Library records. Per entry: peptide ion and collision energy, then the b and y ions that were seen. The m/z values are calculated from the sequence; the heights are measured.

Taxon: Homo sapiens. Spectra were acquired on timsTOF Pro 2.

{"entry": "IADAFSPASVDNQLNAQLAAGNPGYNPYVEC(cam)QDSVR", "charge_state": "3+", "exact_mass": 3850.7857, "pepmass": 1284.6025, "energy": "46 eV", "msms": [[274.187, 32, "y2"], [361.219, 56, "y3"], [371.193, 16, "b4"], [518.261, 58, "b5"], [605.293, 61, "b6"], [626.785, 50, "y10(2+)"], [764.336, 14, "y6"], [765.338, 27, "y12(2+)"], [773.383, 100, "b8"], [842.375, 61, "y14(2+)"], [893.378, 97, "y7"], [899.397, 35, "y15(2+)"], [927.907, 56, "y16(2+)"], [959.483, 26, "b10"], [963.426, 38, "y17(2+)"], [992.447, 7, "y8"], [998.945, 59, "y18(2+)"], [1055.487, 58, "y19(2+)"], [1074.510, 61, "b11"], [1119.516, 34, "y20(2+)"], [1155.034, 57, "y21(2+)"], [1155.510, 52, "y9"], [1188.553, 7, "b12"], [1212.056, 34, "y22(2+)"], [1252.563, 32, "y10"], [1366.606, 61, "y11"], [1429.696, 49, "b14"], [1529.669, 12, "y12"], [1586.690, 80, "y13"], [1683.743, 8, "y14"]]}

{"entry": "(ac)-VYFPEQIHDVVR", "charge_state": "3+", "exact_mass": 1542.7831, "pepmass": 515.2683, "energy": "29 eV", "msms": [[313.174, 13, "y5(2+)"], [373.256, 18, "y3"], [433.746, 15, "y7(2+)"], [452.218, 5, "b3"], [488.283, 25, "y4"], [498.267, 30, "y8(2+)"], [546.793, 25, "y9(2+)"], [620.328, 22, "y10(2+)"], [625.342, 100, "y5"], [701.859, 22, "y11(2+)"], [738.426, 42, "y6"], [866.484, 39, "y7"], [995.527, 37, "y8"], [1056.515, 6, "b8"], [1092.580, 11, "y9"], [1239.648, 5, "y10"]]}

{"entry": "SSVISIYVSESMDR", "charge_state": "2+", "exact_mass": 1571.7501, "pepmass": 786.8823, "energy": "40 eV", "msms": [[274.140, 28, "b3"], [387.224, 17, "b4"], [421.186, 28, "y3"], [474.256, 29, "b5"], [508.218, 33, "y4"], [587.340, 18, "b6"], [637.261, 7, "y5"], [724.293, 66, "y6"], [750.403, 26, "b7"], [823.361, 39, "y7"], [849.472, 11, "b8"], [986.425, 90, "y8"], [1099.509, 31, "y9"], [1186.541, 100, "y10"], [1299.625, 10, "y11"], [1398.693, 14, "y12"]]}

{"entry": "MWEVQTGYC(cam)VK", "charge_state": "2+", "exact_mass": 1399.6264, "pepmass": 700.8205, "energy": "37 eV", "msms": [[318.127, 41, "b2"], [406.212, 34, "y3"], [447.170, 34, "b3"], [546.238, 30, "b4"], [569.275, 19, "y4"], [626.297, 32, "y5"], [727.344, 100, "y6"], [775.344, 19, "b6"], [855.403, 59, "y7"], [954.471, 63, "y8"], [995.429, 19, "b8"], [1083.514, 50, "y9"], [1269.593, 26, "y10"]]}

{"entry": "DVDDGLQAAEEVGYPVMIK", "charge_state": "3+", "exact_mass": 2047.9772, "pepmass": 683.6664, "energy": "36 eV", "msms": [[215.103, 29, "b2"], [294.183, 32, "y5(2+)"], [330.130, 37, "b3"], [391.237, 29, "y3"], [445.157, 25, "b4"], [490.306, 22, "y4"], [502.178, 38, "b5"], [587.359, 60, "y5"], [615.262, 23, "b6"], [717.869, 24, "y13(2+)"], [743.321, 38, "b7"], [750.422, 33, "y6"], [807.443, 82, "y7"], [814.358, 28, "b8"], [885.395, 23, "b9"], [906.512, 35, "y8"], [1014.437, 100, "b10"], [1035.554, 45, "y9"], [1143.480, 19, "b11"], [1164.597, 41, "y10"], [1235.634, 46, "y11"], [1306.671, 19, "y12"], [1462.633, 20, "b14"]]}

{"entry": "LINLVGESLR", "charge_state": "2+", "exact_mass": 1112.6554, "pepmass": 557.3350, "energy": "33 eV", "msms": [[227.175, 14, "b2"], [341.218, 20, "b3"], [375.235, 8, "y3"], [454.302, 4, "b4"], [504.278, 18, "y4"], [553.371, 8, "b5"], [561.299, 89, "y5"], [660.367, 85, "y6"], [773.452, 34, "y7"], [887.495, 100, "y8"], [1000.579, 8, "y9"]]}

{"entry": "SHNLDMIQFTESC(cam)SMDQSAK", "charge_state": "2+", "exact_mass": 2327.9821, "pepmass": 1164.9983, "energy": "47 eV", "msms": [[218.150, 8, "y2"], [305.182, 66, "y3"], [433.241, 17, "y4"], [548.267, 84, "y5"], [567.252, 100, "b5"], [811.377, 65, "b7"], [1142.445, 32, "y10"], [1243.493, 39, "y11"], [1518.620, 29, "y13"]]}

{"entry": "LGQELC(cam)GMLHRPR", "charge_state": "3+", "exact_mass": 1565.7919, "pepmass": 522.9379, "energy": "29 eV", "msms": [[272.172, 43, "y2"], [299.171, 69, "b3"], [405.232, 59, "y6(2+)"], [428.273, 9, "y3"], [513.758, 57, "y8(2+)"], [541.298, 45, "b5"], [570.300, 100, "y9(2+)"], [634.821, 63, "y10(2+)"], [698.850, 82, "y11(2+)"], [727.361, 53, "y12(2+)"], [866.478, 38, "y7"]]}

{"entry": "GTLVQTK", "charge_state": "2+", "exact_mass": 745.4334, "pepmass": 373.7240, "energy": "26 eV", "msms": [[248.160, 47, "y2"], [376.219, 100, "y3"], [475.287, 84, "y4"], [588.372, 63, "y5"], [689.419, 11, "y6"]]}

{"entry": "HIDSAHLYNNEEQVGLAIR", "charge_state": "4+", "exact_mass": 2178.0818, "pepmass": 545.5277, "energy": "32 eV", "msms": [[331.156, 17, "b6(2+)"], [359.240, 6, "y3"], [366.177, 9, "b3"], [387.698, 16, "b7(2+)"], [469.230, 10, "b8(2+)"], [472.324, 7, "y4"], [524.246, 12, "b5"], [526.251, 14, "b9(2+)"], [529.346, 100, "y5"], [583.273, 49, "b10(2+)"], [628.414, 5, "y6"], [647.794, 17, "b11(2+)"], [661.305, 20, "b6"], [712.315, 26, "b12(2+)"], [756.473, 25, "y7"], [774.389, 14, "b7"], [776.345, 12, "b13(2+)"], [885.515, 3, "y8"], [937.453, 5, "b8"], [1051.496, 4, "b9"], [1294.581, 8, "b11"]]}